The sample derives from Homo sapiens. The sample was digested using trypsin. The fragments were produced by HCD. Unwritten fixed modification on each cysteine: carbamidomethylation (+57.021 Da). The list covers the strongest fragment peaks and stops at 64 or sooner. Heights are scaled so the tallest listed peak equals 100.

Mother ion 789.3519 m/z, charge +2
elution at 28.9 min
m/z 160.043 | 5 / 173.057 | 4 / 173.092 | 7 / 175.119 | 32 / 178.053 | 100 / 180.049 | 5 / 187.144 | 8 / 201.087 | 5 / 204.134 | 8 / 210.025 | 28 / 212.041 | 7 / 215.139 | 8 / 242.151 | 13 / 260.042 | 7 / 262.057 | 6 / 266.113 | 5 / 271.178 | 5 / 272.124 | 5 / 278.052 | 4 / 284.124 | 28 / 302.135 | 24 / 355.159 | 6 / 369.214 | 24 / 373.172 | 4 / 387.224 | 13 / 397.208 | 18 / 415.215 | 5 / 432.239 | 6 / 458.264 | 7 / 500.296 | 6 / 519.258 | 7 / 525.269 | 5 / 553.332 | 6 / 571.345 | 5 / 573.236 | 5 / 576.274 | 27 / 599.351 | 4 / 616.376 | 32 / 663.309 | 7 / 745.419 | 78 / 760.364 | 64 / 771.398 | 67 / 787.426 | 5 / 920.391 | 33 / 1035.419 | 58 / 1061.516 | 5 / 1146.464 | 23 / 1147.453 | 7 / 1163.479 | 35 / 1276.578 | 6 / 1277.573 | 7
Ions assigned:
173.092  a2
187.144  internal-TL-CO
201.087  b2
204.134  y2
215.139  internal-TL
242.151  internal-LQ
284.124  b3-H2O
302.135  b3
387.224  a4
397.208  b4-H2O
415.215  b4
519.258  y4
525.269  b5-H2O
573.236  y10-H2O++
576.274  y5
663.309  y6
760.364  y7
920.391  y8
1035.419  y9
1163.479  y10
Suggested sequence: EATLQDCPSGPW[Dioxidation]GK
Confidence: 90%
Chemical formula: C66H100N18O25S
Theoretical neutral mass: 1576.6828 Da
Precursor error: +4.1 ppm
Explained intensity: 42%
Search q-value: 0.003
Source protein: CD5 antigen-like (CD5L, O43866)
Location: 212-225
Species: Homo sapiens
Neutral mass: 1576.689 Da
Order not shown by the fragments: E1-A2, P11-W12, G13-K14